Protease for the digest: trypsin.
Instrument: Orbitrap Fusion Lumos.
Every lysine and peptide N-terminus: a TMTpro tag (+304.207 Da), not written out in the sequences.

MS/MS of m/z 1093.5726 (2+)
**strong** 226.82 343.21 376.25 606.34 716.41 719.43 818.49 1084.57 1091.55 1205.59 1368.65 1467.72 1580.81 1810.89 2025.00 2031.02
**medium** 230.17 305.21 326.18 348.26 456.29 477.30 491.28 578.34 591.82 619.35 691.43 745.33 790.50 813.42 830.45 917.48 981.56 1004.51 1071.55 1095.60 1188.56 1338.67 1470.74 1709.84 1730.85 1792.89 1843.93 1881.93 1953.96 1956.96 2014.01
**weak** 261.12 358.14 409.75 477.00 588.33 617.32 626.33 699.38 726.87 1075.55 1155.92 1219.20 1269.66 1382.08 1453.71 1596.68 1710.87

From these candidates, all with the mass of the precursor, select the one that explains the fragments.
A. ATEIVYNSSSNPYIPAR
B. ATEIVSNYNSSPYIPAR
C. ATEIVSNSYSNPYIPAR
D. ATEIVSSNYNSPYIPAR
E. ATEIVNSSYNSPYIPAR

A

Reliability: almost certain, 99%
Peak labels: 719.43: b_4, 818.49: b_5, 1368.65: y_12, 606.34: b_3, 1467.72: y_13, 343.21: y_3, 376.25: b_1, 716.41: y_6, 1810.89: y_16, 1205.59: y_11, 1084.57: precursor-18^2, 1091.55: y_10, 1580.81: y_14, 477.30: b_2, 981.56: b_6, 1470.74: b_11, 326.18: y_3-17, 1709.84: y_15, 456.29: y_4, 348.26: a_1, 305.21: cleaved tag, 691.43: a_4, 1004.51: y_9, 917.48: y_8, 830.45: y_7, 1095.60: b_7, 1843.93: b_14, 1338.67: b_10-18, 1188.56: y_11-17, 578.34: a_3, 790.50: a_5, 813.42: y_7-17, 1730.85: b_13, 1792.89: y_16-18, 619.35: y_5, 1269.66: b_9, 1453.71: b_11-17, 699.38: y_6-17, 588.33: b_3-18, 261.12: internal PY